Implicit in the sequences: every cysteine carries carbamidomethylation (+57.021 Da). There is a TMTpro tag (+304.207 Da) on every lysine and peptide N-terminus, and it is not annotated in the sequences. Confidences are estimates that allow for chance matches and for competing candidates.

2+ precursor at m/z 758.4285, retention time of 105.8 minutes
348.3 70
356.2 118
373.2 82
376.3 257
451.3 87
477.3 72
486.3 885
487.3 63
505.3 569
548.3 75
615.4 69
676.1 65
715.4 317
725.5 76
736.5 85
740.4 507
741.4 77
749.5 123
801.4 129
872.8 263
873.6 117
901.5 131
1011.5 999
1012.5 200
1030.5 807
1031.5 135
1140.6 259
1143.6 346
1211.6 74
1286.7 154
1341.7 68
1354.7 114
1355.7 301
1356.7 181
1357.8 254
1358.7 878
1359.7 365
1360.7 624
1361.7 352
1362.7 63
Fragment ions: y3 = 373.2, y4 = 486.3, y5 = 615.4, y6 = 801.4, y8 = 1011.5, y9 = 1140.6, b1 = 376.3, b2 = 505.3, b4 = 715.4, b5 = 901.5, b6 = 1030.5, b7 = 1143.6, b9 = 1341.7, y3-NH3 = 356.2, a1 = 348.3, a2 = 477.3, parent-H2O²⁺ = 749.5, b6 M+1 = 1031.5
Ranked matches:
1. AEPIWELPTR	secure, 99%
Elemental formula: C64[13C]7H111N15[15N]2O19
Calculated monoisotopic mass: 1514.8418 Da
Error: +0.4 ppm
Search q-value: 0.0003
Taxon: Homo sapiens
Residues the ladder does not order: P3-I4, P8-T9

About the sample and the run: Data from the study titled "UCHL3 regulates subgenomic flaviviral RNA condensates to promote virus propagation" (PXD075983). The sample analysed here came from Homo sapiens. The sample: strain: HEK293; material: streptavidin pulldown of cell lysate; extract: biotinylated proteins (BASU proximity labelling, streptavidin enrichment); mixed conditions: ZIKV sfRNA-BoxB or control RNA motif, Zika virus or mock infection. Peptides were produced with trypsin as the protease. Spectra were recorded on Q Exactive HF using CID fragmentation. Low-resolution MS/MS; allow 0.5 m/z on fragment masses.